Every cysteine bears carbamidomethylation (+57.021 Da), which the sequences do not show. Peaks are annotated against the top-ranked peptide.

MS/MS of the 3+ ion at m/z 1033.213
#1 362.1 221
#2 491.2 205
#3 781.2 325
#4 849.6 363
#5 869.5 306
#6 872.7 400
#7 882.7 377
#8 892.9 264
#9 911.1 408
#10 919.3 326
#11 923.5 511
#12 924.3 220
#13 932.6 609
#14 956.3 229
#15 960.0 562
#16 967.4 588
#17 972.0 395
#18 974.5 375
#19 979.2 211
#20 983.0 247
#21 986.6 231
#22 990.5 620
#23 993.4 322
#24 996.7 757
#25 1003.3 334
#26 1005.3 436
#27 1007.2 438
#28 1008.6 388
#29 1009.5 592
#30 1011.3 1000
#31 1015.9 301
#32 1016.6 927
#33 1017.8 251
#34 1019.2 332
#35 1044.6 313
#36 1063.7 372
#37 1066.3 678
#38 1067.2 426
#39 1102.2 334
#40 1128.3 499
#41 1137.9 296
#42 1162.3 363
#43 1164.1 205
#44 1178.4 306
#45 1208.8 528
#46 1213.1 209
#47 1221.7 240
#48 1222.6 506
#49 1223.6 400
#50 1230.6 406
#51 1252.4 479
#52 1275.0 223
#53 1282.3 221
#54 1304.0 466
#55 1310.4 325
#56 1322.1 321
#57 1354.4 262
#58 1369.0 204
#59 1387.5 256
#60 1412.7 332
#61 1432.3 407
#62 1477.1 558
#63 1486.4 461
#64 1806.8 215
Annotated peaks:
y3 +QSK: 362.1
y4 +E: 491.2
y8: 1009.5
y9 +G: 1066.3
y10 +W: 1252.4
y16²⁺: 1003.3
y18²⁺ +VV: 1102.2
b9: 993.4
b15²⁺: 872.7
b16²⁺ +T: 923.5
b17²⁺ +W: 1016.6
b18²⁺ +G: 1044.6
b21²⁺ +NQE: 1230.6
b22²⁺ +F: 1304.0
b24²⁺ +EQ: 1432.3
y9 M+1: 1067.2
Proposed peptides:
1. ILRVAPPFVVVYLIYTWGNQEFEQSK at M+1 - very low
2. ILRVAPPFVVVYLIYTWGN(+0.98)QEFEQSK - very low
3. ILRVAPPFVVVYLIYTWGNQ(+0.98)EFEQSK - very low
Measured neutral mass: 3096.617 Da (M+1 peak)

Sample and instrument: Cleaved with trypsin. Fragmentation was done with CID. Expect fragment mass errors of up to 0.5 m/z.